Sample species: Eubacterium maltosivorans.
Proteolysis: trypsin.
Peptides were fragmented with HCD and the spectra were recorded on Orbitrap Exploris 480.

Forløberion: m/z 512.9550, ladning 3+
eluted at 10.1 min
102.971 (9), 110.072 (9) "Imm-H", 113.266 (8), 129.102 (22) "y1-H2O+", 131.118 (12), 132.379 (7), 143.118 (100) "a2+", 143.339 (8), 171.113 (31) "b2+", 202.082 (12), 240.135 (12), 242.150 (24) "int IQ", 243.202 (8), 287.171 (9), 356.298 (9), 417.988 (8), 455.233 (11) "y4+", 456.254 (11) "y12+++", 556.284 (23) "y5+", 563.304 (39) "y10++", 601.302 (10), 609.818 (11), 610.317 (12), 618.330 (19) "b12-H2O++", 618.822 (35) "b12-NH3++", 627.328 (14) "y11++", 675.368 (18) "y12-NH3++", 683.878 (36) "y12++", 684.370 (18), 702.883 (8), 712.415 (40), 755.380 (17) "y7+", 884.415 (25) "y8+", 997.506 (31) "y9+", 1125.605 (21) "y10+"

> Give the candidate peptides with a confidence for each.
AVIQKIEAQTGNHK (almost certain, 99%)